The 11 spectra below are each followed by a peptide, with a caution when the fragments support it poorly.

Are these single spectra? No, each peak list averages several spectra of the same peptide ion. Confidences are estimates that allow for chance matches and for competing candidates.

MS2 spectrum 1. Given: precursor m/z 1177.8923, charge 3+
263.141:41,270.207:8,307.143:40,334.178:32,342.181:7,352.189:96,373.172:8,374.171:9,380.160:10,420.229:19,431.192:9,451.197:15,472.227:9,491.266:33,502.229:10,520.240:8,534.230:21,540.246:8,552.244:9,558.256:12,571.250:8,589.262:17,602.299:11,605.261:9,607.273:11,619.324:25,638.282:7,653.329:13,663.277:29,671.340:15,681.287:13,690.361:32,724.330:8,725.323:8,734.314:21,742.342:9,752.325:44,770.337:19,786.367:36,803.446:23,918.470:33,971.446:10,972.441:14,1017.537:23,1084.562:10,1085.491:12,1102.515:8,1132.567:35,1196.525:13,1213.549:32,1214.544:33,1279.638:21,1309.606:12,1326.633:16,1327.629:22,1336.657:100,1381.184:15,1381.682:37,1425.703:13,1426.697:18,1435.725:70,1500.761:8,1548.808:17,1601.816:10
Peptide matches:
  FATEASYPPFESIDAN(deam)NQIVGFDVDLAQALC(cam)K (55%)
  FATEASYPPFESIDANN(deam)QIVGFDVDLAQALC(cam)K (45%)
The fragments leave the site open.
Fragment ions for the leading candidate: 307.143 y2 +C(cam)K, 420.229 y3 +L, 491.266 y4 +A, 619.324 y5 +Q, 690.361 y6 +A, 803.446 y7 +L, 918.470 y8 +D, 1017.537 y9 +V, 1132.567 y10 +D, 1279.638 y11 +F, 1336.657 y12 +G, 1435.725 y13 +V, 1548.808 y14 +I, 1381.682 y25²⁺, 520.240 b5, 607.273 b6 +S, 770.337 b7 +Y, 602.299 y5-NH3, 431.192 b4-H2O, 502.229 b5-H2O, 589.262 b6-H2O, 752.325 b7-H2O, 742.342 a7, 342.181 int(PPF), 373.172 int(ATEA), 374.171 int(PFE), 558.256 int(PPFES), 671.340 int(PPFESI)

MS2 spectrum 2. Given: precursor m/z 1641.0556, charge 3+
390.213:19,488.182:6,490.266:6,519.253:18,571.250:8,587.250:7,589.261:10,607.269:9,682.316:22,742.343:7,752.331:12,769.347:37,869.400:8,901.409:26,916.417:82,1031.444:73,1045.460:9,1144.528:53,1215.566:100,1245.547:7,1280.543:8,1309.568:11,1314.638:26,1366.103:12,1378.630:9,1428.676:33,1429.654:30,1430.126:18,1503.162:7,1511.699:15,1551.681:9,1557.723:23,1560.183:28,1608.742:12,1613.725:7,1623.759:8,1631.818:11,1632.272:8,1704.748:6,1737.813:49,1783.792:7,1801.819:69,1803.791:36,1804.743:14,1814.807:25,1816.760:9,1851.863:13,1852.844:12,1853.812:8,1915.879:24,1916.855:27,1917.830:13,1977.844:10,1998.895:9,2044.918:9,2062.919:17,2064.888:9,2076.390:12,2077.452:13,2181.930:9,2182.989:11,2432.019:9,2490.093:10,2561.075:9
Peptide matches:
  FQTTEYPTYKHDTSDYGFSYGAGLQFN(deam)PM(ox)ENVALDFSYEQSR (98%)
Formula: C221H306N52O75S
Backbone bonds with an ion: 23 of 41
Fragment ions: 390.213 y3 +QSR, 519.253 y4 +E, 682.316 y5 +Y, 769.347 y6 +S, 916.417 y7 +F, 1031.444 y8 +D, 1144.528 y9 +L, 1215.566 y10 +A, 1314.638 y11 +V, 1428.676 y12 +N, 1557.723 y13 +E, 1704.748 y14 +M(ox), 1801.819 y15 +P, 901.409 y15²⁺, 1916.855 y16 +N(deam), 2490.093 y22, 1245.547 y22²⁺, 2076.390 y36²⁺, 607.269 b5, 1511.699 b12, 1814.807 b15 +TSD, 1977.844 b16 +Y, 2181.930 b18 +GF, 2432.019 b20 +SY, 1280.543 b22²⁺ +GA, 1429.654 b25²⁺ +GLQ, 1503.162 b26²⁺ +F, 1853.812 b32²⁺, 1737.813 y15-CH4SO, 1783.792 y15-H2O, 869.400 y15-CH4SO²⁺, 1852.844 y16-CH4SO, 589.261 b5-H2O, 752.331 b6-H2O, 1378.630 b11-H2O, 1551.681 b27-H2O²⁺, 488.182 int(PM(ox)EN), 490.266 int(PTYK), 587.250 int(PM(ox)ENV), 742.343 int(PTYKHD), 1917.830 y16 isotope

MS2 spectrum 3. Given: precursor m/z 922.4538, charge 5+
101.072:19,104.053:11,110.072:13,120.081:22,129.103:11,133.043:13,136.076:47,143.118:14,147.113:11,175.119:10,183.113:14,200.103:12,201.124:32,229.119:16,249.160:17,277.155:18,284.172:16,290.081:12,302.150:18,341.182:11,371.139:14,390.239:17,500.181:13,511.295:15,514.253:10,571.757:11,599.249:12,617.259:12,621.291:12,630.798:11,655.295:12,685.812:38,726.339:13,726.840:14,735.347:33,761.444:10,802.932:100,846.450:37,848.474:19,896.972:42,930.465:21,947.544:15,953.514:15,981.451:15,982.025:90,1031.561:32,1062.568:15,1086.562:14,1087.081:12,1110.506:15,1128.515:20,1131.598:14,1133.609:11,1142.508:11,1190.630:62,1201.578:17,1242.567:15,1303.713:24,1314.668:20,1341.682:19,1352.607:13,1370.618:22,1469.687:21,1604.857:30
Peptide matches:
  EVC(cam)EVVHQFGGQVYLDGANMNAQVGITSPGFIGADVSHLNLHK (99%)
Formula: C202H311N57O63S2
Backbone bonds with an ion: 23 of 42
Fragment ions: 147.113 y1 +K, 284.172 y2 +H, 511.295 y4 +NL, 761.444 y6 +HL, 848.474 y7 +S, 947.544 y8 +V, 1062.568 y9 +D, 1133.609 y10 +A, 1190.630 y11 +G, 1303.713 y12 +I, 1604.857 y15 +PGF, 802.932 y15²⁺, 846.450 y16²⁺ +S, 896.972 y17²⁺ +T, 953.514 y18²⁺ +I, 982.025 y19²⁺ +G, 1031.561 y20²⁺ +V, 229.119 b2 +EV, 617.259 b5 +C(cam)EV, 981.451 b8 +VHQ, 1128.515 b9 +F, 1242.567 b11 +GG, 1370.618 b12 +Q, 685.812 b12²⁺, 1469.687 b13 +V, 735.347 b13²⁺, 129.103 y1-H2O, 1087.081 y21-NH3²⁺, 371.139 b3-H2O, 500.181 b4-H2O, 599.249 b5-H2O, 1110.506 b9-H2O, 1352.607 b12-H2O, 726.339 b13-H2O²⁺, 726.840 b13-NH3²⁺, 201.124 a2, 200.103 int(AQ), 249.160 int(YL-CO), 277.155 int(YL), 290.081 int(C(cam)E), 302.150 int(PGF), 101.072 immonium Q, 104.053 immonium M, 110.072 immonium H, 120.081 immonium F, 133.043 immonium C(cam), 136.076 immonium Y

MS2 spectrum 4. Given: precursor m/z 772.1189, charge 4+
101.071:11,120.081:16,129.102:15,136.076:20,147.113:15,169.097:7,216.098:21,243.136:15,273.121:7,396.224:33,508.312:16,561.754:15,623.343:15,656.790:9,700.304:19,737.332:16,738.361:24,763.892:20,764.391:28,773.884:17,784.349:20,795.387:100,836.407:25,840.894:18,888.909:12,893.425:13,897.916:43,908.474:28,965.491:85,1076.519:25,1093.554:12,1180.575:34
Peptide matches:
  FDHHSIVGN(deam)N(deam)WSPALN(deam)ISQGLGDDFTLK (90%)
Formula: C138H201N35O46
Backbone bonds with an ion: 12 of 27
Fragment ions: 147.113 y1 +K, 508.312 y4 +FTL, 623.343 y5 +D, 738.361 y6 +D, 795.387 y7 +G, 908.474 y8 +L, 965.491 y9 +G, 1093.554 y10 +Q, 1180.575 y11 +S, 737.332 b6, 836.407 b7 +V, 893.425 b8 +G, 129.102 y1-H2O, 1076.519 y10-NH3, 169.097 int(PA), 216.098 int(SQ), 273.121 int(SQG), 101.071 immonium Q, 120.081 immonium F

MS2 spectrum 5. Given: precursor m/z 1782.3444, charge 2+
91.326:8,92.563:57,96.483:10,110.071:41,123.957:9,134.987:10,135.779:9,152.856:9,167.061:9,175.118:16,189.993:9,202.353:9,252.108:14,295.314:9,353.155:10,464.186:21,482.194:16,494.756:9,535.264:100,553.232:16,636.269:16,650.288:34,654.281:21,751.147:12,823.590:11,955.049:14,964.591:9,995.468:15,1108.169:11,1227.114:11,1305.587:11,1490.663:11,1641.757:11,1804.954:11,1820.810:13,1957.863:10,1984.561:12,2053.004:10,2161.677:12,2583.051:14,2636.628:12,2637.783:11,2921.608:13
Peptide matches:
  GGHTEATIDLMTLAGFKPAGVLC(cam)ELTN(deam)DDGTMAR (90%)
Formula: C150H243N41O53S3
Backbone bonds with an ion: 10 of 33
Fragment ions: 175.118 y1 +R, 535.264 y5, 650.288 y6 +D, 1820.810 y17, 252.108 b3 +GGH, 353.155 b4 +T, 482.194 b5 +E, 553.232 b6 +A, 654.281 b7 +T, 995.468 b10 +IDL, 464.186 b5-H2O, 636.269 b7-H2O, 110.071 immonium H

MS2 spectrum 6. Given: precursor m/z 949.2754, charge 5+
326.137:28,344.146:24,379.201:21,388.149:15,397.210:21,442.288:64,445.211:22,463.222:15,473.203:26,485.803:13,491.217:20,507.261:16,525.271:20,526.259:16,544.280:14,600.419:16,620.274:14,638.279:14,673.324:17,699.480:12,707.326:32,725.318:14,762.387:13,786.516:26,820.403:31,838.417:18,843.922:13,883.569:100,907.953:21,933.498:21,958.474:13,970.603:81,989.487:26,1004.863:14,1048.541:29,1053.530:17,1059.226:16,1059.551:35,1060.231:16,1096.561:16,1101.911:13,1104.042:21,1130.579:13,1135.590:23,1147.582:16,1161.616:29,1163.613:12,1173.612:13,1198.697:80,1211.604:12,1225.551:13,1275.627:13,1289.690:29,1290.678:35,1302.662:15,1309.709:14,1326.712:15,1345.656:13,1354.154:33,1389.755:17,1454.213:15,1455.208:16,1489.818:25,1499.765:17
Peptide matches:
  EVDFFSIGTNDLTQYTLAVDRGNDMISHLYQPMSPSVLNLIK (90%)
Formula: C211H329N53O67S2
Backbone bonds with an ion: 18 of 41
Fragment ions: 600.419 y5, 699.480 y6 +V, 786.516 y7 +S, 883.569 y8 +P, 442.288 y8²⁺, 970.603 y9 +S, 485.803 y9²⁺, 1198.697 y11 +PM, 1489.818 y13 +YQ, 933.498 y25³⁺, 1004.863 y27³⁺ +TL, 1059.226 y28³⁺ +Y, 1101.911 y29³⁺ +Q, 1135.590 y30³⁺ +T, 344.146 b3 +EVD, 491.217 b4 +F, 638.279 b5 +F, 725.318 b6 +S, 838.417 b7 +I, 1225.551 b11, 1309.709 y12-NH3, 326.137 b3-H2O, 473.203 b4-H2O, 620.274 b5-H2O, 820.403 b7-H2O, 463.222 a4, 388.149 int(GTND), 1059.551 y28³⁺ isotope

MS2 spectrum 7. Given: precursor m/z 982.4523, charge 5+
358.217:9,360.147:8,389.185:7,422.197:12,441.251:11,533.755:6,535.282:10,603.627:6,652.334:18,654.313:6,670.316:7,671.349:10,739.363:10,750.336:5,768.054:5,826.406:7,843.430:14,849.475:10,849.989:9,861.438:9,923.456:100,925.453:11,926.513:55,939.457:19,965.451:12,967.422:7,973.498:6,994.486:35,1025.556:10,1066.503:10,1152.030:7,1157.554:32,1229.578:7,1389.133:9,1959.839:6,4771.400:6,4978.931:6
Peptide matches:
  FHHISTDEVYGDLPHPDEVN(deam)N(deam)TEELPLFTETTAYAPSSPYSASK (90%)
Formula: C219H315N51O78
Backbone bonds with an ion: 10 of 43
Fragment ions: 652.334 y6, 739.363 y7 +S, 826.406 y8 +S, 923.456 y9 +P, 994.486 y10 +A, 1157.554 y11 +Y, 422.197 b3 +FHH, 535.282 b4 +I, 1066.503 b9, 533.755 b9²⁺, 1229.578 b10 +Y, 358.217 int(PLF), 360.147 int(TEE)

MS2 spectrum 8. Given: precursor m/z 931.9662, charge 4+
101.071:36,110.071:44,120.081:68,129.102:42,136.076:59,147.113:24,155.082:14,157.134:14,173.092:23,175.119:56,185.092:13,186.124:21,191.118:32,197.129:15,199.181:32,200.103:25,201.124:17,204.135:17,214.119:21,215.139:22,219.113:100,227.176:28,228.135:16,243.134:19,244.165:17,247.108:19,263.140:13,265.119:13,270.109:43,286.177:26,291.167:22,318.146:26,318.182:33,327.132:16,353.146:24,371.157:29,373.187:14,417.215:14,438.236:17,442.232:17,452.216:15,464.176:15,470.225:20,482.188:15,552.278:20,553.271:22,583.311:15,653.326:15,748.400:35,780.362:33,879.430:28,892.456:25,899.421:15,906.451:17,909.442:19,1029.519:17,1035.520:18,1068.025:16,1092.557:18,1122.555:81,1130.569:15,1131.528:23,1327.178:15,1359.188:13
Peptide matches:
  FAVYTALLEPGDTVLGM(ox)N(deam)LAHGGHLTHGSPVNFSGK (90%)
Formula: C167H254N44O51S
Backbone bonds with an ion: 13 of 35
Fragment ions: 147.113 y1 +K, 204.135 y2 +G, 291.167 y3 +S, 438.236 y4 +F, 552.278 y5 +N, 748.400 y7 +PV, 892.456 y9 +GS, 1029.519 y10 +H, 1130.569 y11 +T, 906.451 y27³⁺, 219.113 b2 +FA, 318.182 b3 +V, 653.326 b6 +YTA, 129.102 y1-H2O, 186.124 y2-H2O, 191.118 a2, 270.109 int(PGD), 286.177 int(TAL), 318.146 int(LGM(ox)), 371.157 int(PGDT), 417.215 int(VLGM(ox)), 470.225 int(PGDTV), 583.311 int(PGDTVL), 110.071 immonium H, 120.081 immonium F, 136.076 immonium Y

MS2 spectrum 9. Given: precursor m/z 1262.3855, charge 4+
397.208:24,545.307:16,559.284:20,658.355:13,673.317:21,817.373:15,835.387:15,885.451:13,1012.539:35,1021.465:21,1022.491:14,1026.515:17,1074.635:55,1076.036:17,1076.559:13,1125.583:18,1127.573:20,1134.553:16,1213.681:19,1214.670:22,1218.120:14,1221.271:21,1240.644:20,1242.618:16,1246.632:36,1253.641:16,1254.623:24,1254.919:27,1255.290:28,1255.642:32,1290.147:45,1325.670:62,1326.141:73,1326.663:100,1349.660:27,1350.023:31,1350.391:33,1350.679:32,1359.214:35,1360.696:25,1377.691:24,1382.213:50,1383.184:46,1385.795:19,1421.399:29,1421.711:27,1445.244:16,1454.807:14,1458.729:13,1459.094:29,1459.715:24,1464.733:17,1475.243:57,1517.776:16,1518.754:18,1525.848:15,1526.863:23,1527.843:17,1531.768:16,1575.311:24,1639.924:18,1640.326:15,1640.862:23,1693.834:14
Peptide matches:
  FEPEAVIDVATLTGAC(cam)VIALGHHITGLMANHNPLAHELIAASEQSGDR (60%)
Fragment ions: 1693.834 y16, 1254.623 y36³⁺, 1349.660 y39³⁺ +ATL, 1458.729 y42³⁺ +IDV, 673.317 b6, 1021.465 y19-NH3²⁺, 1383.184 y26-NH3²⁺

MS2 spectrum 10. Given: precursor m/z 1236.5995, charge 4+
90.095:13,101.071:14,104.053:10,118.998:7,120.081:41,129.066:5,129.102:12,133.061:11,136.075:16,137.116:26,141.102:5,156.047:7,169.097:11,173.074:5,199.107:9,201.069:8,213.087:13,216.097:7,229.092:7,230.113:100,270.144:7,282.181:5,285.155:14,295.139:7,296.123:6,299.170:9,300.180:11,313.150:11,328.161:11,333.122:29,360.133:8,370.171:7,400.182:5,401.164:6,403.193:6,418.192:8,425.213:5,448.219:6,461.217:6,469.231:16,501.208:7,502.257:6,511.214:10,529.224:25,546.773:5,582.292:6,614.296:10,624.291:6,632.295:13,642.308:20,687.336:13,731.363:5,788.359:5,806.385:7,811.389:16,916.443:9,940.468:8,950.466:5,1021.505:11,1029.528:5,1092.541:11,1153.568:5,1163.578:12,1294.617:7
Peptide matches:
  GAANDLRNQAAAMGGNVIYGISSPSQGM(ox)LSSFVPTDSQIIGQVYKCPN (50%)
  GAANDLRNQAAAM(ox)GGNVIYGISSPSQGMLSSFVPTDSQIIGQVYKCPN (5%)
The fragments leave the site open.
Fragment ions for the leading candidate: 133.061 y1 +N, 230.113 y2 +P, 333.122 y3 +C, 461.217 y4 +K, 1021.505 y9, 129.066 b2 +GA, 1153.568 b12, 806.385 b17²⁺, 213.087 y2-NH3, 101.071 a2, 173.074 int(CP-CO), 199.107 int(PT), 201.069 int(CP), 216.097 int(SQ), 229.092 int(GGN), 285.155 int(GQV), 295.139 int(PSQ-H2O), 299.170 int(IGQ), 313.150 int(PSQ), 328.161 int(GGNV), 360.133 int(MGGN), 370.171 int(PSQG), 400.182 int(SPSQ), 401.164 int(PTDS), 448.219 int(GQVY), 529.224 int(PTDSQ), 642.308 int(PTDSQI), 104.053 immonium M, 120.081 immonium F, 136.075 immonium Y

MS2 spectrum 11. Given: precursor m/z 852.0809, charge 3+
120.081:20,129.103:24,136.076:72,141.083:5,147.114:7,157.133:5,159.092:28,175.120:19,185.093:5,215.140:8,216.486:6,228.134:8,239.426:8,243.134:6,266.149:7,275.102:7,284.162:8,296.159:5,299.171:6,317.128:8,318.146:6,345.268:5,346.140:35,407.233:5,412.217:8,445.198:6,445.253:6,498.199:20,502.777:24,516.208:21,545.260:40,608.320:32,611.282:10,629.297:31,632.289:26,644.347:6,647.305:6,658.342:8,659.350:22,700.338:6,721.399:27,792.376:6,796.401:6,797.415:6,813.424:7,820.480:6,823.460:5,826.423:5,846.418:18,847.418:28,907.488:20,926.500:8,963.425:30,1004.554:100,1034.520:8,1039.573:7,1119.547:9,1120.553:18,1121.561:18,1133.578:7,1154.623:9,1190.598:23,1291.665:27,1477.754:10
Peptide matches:
  E(pyro)YASTIMN(deam)AIWTGEPSVIYGNVR (99%)
Formula: C115H172N28O36S
Backbone bonds with an ion: 14 of 22
Fragment ions: 175.120 y1 +R, 445.253 y4 +GNV, 608.320 y5 +Y, 721.399 y6 +I, 820.480 y7 +V, 907.488 y8 +S, 1004.554 y9 +P, 502.777 y9²⁺, 1133.578 y10 +E, 1190.598 y11 +G, 1291.665 y12 +T, 1477.754 y13 +W, 275.102 b2 +E(pyro)Y, 346.140 b3 +A, 647.305 b6 +STI, 516.208 b5-H2O, 629.297 b6-H2O, 318.146 a3, 846.418 precursor-NH3³⁺, 185.093 int(PS), 215.140 int(TI), 266.149 int(PSV-H2O), 284.162 int(PSV), 136.076 immonium Y, 159.092 immonium W

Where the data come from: The specimen is from Escherichia coli. For these spectra the fragmentation method was HCD.